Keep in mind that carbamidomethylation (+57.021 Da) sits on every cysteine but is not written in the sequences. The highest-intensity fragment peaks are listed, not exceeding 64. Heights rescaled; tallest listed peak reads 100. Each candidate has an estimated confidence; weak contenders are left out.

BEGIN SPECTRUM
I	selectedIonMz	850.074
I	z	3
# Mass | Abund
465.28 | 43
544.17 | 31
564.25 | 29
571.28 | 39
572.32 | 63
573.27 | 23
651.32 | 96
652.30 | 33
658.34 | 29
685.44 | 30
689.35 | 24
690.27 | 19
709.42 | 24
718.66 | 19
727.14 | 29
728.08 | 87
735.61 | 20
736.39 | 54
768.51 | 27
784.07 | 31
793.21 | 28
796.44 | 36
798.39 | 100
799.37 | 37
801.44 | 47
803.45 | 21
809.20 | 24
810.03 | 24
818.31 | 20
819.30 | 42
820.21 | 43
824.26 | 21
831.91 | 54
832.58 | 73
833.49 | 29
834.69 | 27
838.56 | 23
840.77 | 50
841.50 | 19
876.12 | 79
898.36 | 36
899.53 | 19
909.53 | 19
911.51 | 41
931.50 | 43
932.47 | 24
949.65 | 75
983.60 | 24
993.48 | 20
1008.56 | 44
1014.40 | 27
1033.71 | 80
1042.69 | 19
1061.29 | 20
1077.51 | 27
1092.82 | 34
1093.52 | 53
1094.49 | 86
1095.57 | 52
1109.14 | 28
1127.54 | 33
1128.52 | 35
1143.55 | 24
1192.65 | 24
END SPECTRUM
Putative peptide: VIAQELNYYPADMEIFSVTGCK (high)
Modifications: only the fixed ones
Molecular formula: C114H174N26O36S2
Explained intensity: 46%
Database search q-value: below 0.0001
Observed mass: 2547.200 Da
Order not fixed by the main ion series: V1-N7, P10-D12, M13-E14, G20-K22
Ion assignments:
798.39: y7
651.32: y6
728.08: y13²⁺
1094.49: b9
1033.71: b18-H2O²⁺
876.12: b15²⁺
949.65: b16²⁺
1093.52: b19²⁺
1095.57: b9+i
931.50: b8
465.28: y4
819.30: b14²⁺
911.51: y8
799.37: y7+i
652.30: y6+i
564.25: y5
768.51: b7
1077.51: b9-NH3
689.35: b12²⁺
932.47: b8+i
1192.65: b21-H2O²⁺
1042.69: b18²⁺

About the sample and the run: Sample: Magallana gigas. Recorded for this sample: material: gill mitochondria; extract: phosphoprotein-enriched mitochondrial proteins. Enzyme used for proteolysis: trypsin. MS2 resolution: low (0.5 m/z tolerance).